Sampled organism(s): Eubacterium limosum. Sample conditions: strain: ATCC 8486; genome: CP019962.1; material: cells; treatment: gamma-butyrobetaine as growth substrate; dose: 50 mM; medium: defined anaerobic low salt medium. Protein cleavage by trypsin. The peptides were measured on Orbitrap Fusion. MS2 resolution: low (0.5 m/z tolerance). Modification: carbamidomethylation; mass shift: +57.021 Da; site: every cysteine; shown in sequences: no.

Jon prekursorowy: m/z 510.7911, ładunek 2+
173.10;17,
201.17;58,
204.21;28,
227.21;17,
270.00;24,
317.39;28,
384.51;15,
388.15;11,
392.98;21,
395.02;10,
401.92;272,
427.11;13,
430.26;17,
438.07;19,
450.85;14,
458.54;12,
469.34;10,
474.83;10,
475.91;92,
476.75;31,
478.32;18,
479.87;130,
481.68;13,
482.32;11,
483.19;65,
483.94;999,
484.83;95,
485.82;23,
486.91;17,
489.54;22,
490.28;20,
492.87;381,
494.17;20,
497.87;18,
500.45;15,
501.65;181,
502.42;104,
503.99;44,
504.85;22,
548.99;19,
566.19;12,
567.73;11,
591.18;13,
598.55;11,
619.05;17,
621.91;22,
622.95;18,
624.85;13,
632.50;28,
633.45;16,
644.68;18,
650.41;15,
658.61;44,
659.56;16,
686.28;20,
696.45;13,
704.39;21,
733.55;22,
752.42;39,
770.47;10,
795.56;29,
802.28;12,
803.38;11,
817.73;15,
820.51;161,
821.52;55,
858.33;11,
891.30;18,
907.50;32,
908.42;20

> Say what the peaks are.
204.21 (y2); 317.39 (y3); 632.50 (y6); 733.55 (y7); 820.51 (y8); 907.50 (y9); 201.17 (b2); 704.39 (b7); 401.92 (y8-H2O++); 686.28 (b7-H2O); 821.52 (y8 isotope); 908.42 (y9 isotope)

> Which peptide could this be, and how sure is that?
ISSTMALLGK
P(correct): 99%

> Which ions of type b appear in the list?
b2 and b7.